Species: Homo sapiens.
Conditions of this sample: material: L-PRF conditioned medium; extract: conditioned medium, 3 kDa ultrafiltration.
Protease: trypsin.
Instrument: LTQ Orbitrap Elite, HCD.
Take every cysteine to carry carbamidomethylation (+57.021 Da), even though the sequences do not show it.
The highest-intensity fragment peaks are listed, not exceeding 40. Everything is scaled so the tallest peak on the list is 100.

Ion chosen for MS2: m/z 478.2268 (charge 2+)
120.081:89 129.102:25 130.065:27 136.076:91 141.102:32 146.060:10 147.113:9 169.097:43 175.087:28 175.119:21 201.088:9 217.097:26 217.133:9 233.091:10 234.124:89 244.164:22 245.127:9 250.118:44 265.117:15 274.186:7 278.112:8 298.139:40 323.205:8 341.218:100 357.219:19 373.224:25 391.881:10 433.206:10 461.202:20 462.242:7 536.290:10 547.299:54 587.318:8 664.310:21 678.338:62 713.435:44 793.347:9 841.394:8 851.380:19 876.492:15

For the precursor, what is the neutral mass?
Taking the proton mass 1.00728 off the m/z and then multiplying by 2 gives 954.439 Da.

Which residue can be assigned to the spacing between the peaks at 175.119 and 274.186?
The interval measures 99.067 and matches valine (V), residue mass 99.068.

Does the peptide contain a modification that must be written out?
No reportable modification.

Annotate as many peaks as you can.
y1 +R = 175.119, y2 +V = 274.186, y4 +SW = 547.299, y5 +M = 678.338, y6 +Y = 841.394, b2 +NY = 278.112, a2 = 250.118, imm Y = 136.076

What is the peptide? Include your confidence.
NYMSWVR
Match confidence: very strong

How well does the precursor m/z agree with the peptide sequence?
Theoretical m/z = 478.2264, thus error = +0.9 ppm.

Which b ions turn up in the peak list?
b2.

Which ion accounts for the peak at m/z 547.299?
m/z 547.299 = y4; the last 4 residues (SWVR), charge 1+.

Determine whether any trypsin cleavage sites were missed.
None were missed.